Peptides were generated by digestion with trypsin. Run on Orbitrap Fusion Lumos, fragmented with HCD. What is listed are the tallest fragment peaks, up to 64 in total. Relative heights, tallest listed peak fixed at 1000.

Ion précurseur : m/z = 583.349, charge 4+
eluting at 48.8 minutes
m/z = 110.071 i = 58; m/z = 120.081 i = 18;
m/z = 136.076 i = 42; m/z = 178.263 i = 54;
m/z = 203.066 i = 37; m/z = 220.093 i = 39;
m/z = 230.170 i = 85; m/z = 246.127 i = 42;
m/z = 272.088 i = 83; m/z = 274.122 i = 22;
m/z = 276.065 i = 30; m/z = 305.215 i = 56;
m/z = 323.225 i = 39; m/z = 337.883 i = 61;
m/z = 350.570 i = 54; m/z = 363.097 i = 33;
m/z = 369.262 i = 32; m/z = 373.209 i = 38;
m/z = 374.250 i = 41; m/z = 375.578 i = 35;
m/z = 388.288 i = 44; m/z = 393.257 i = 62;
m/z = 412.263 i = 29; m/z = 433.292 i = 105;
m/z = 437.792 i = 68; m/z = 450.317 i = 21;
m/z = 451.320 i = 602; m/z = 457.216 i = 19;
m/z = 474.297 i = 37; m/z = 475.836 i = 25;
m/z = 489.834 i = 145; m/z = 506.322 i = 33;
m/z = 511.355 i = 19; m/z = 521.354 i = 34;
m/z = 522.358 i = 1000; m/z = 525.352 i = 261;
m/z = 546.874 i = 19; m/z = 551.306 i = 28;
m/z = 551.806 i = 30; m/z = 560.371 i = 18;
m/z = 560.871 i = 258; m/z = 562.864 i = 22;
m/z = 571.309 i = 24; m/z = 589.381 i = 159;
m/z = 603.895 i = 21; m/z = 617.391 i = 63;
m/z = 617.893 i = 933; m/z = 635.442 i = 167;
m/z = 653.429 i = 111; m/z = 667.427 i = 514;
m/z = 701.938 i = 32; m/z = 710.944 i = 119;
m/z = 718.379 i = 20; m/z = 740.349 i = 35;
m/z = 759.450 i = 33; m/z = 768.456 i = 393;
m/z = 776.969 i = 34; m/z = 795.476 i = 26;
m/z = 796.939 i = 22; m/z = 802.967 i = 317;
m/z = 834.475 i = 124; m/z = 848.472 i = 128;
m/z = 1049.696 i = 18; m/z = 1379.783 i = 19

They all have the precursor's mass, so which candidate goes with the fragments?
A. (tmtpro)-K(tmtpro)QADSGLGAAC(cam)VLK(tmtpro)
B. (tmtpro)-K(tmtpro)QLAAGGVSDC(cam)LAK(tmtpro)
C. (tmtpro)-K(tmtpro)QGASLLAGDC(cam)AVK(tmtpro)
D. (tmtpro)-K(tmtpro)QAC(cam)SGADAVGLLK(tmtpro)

Choice B, (tmtpro)-K(tmtpro)QLAAGGVSDC(cam)LAK(tmtpro). Matching the b and y ions to the spectrum gives 3 for A, 16 for B, 3 for C and 3 for D.

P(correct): 99%
Ions assigned:
451.320  y1
522.358  y2
635.442  y3
795.476  y4
369.262  b1^2+
433.292  b2^2+
489.834  b3^2+
1049.696  b4
525.352  b4^2+
560.871  b5^2+
589.381  b6^2+
617.893  b7^2+
667.427  b8^2+
710.944  b9^2+
768.456  b10^2+
848.472  b11^2+
701.938  b9-H2O^2+
759.450  b10-H2O^2+
203.066  int SD
246.127  int C(cam)L-CO
274.122  int C(cam)L
276.065  int DC(cam)
363.097  int SDC(cam)
305.215  cleaved tag